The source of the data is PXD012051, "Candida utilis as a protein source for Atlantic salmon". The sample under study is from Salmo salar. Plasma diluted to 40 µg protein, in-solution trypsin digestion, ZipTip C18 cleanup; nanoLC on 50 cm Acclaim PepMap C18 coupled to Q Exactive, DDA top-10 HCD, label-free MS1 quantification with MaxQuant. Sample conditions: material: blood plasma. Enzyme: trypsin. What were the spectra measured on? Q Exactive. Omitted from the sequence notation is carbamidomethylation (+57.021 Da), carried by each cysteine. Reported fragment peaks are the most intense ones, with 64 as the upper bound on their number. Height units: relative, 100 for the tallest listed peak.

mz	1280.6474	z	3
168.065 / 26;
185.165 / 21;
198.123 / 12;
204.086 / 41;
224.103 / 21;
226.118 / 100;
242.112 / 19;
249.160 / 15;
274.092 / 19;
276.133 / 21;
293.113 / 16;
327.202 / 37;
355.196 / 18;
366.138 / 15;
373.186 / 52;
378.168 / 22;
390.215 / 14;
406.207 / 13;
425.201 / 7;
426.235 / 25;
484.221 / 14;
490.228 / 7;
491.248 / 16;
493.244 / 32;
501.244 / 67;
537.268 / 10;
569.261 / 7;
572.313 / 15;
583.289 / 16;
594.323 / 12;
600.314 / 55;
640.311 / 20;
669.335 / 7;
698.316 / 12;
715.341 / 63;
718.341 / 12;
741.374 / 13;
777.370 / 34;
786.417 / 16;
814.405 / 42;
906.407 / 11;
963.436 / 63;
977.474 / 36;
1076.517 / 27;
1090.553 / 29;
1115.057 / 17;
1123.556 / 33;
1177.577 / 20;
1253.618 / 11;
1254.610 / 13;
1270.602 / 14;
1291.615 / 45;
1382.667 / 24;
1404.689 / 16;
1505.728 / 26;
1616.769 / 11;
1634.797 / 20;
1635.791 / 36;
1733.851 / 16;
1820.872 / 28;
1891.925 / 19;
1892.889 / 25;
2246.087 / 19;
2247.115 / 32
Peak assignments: a2 at 185.17, int. PSG-H2O at 224.10, int. PSG at 242.11, int. PSGI at 355.20, int. PQF at 373.19, int. DVY at 378.17, y4 at 406.21, int. PSGIA at 426.24, int. FQVD at 490.23, int. DVYI at 491.25, y5 at 493.24, int. PQFQ at 501.24, int. YIYE at 569.26, int. PQFQV at 600.31, y6 at 640.31, int. PQFQVD at 715.34, y7 at 777.37, y8 at 906.41, y9 at 963.44, y10 at 1076.52, y22-NH3^2+ at 1115.06, y22^2+ at 1123.56, y11 at 1177.58, y12 at 1291.62, y13 at 1404.69, y14 at 1505.73, y15-H2O at 1616.77, y15 at 1634.80, y15 isotope at 1635.79, y16 at 1733.85, y17 at 1820.87, y18 at 1891.93, y22 at 2246.09
Likeliest peptide: LVPQFQVDVYIYEPSGIASVETLNTLGEHFSGMAK - 0.90
Elemental formula: C175H267N41O54S; Calculated mass: 3838.9128 Da; Precursor error: +2.0 ppm; Explained intensity: 57%; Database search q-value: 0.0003; Source protein: Inter-alpha-trypsin inhibitor heavy chain H2 (LOC106576198, A0A1S3N022); Location: 196-230; Protein's organism: Salmo salar; Precursor neutral mass: 3838.920 Da